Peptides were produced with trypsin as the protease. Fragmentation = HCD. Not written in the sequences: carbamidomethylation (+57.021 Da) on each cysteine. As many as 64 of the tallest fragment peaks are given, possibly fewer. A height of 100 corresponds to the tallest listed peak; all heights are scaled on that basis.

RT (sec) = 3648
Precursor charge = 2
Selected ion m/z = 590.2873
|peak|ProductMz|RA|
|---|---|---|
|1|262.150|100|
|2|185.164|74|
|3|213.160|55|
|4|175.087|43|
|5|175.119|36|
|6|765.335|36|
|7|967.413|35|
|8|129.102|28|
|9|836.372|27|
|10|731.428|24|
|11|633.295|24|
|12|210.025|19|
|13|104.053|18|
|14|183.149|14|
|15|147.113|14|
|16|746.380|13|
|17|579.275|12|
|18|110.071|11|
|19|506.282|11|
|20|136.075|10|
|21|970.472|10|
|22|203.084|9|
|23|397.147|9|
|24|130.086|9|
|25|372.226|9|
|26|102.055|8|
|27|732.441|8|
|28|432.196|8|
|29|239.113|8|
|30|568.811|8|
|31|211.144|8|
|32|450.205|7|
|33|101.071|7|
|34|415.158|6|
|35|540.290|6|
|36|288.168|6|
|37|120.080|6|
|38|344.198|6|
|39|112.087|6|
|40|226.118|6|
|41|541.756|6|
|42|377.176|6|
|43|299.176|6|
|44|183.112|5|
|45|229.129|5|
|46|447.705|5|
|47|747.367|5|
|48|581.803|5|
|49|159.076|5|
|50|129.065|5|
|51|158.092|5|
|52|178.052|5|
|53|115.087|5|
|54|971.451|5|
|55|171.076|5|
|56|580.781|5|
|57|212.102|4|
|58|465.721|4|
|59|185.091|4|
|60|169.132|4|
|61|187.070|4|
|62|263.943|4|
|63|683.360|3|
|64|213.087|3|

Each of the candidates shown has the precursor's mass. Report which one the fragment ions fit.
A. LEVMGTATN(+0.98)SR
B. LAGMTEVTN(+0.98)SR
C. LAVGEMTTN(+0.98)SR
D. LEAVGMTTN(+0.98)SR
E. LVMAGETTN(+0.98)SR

Answer E: LVMAGETTN(+0.98)SR. Matched b and y ions by option: 3 for A, 3 for B, 4 for C, 4 for D and 9 for E.

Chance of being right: 0.99
Peak annotations: 175.12 (y1+), 262.15 (y2+), 377.18 (y3+), 579.28 (y5+), 765.34 (y7+), 836.37 (y8+), 967.41 (y9+), 213.16 (b2+), 344.20 (b3+), 158.09 (y1-NH3+), 185.16 (a2+), 101.07 (int AG-CO), 129.07 (int AG), 159.08 (int GE-CO), 187.07 (int GE), 203.08 (int MA), 102.06 (imm. E), 104.05 (imm. M), 112.09 (imm. R-NH3)